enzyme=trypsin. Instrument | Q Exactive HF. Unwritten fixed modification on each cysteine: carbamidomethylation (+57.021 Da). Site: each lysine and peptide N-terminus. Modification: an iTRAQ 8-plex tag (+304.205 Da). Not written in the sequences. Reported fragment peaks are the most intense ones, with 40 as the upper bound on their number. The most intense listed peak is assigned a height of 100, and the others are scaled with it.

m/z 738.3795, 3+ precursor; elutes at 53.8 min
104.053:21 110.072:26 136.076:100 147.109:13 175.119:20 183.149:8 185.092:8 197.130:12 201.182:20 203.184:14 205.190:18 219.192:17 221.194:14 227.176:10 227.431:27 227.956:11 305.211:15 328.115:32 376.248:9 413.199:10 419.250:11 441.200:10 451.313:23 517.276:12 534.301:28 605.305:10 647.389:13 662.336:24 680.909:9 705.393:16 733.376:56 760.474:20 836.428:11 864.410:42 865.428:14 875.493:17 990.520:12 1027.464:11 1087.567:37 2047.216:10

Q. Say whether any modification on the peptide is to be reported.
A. No modifications to list.

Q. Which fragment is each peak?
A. 136.076 (imm. Y), 733.376 (b5), 864.410 (b6), 1087.567 (y9), 534.301 (y4), 662.336 (b4), 104.053 (imm. M), 760.474 (y6), 175.119 (y1), 875.493 (y7), 305.211 (tag ion), 647.389 (y5), 517.276 (y4-NH3), 990.520 (y8), 419.250 (b1), 1027.464 (b7), 605.305 (b3), 227.176 (LL internal)

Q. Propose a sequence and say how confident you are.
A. NGEGAMYVPDDLLPVYR (almost certain)

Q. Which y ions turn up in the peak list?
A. y1, y4, y5, y6, y7, y8 and y9.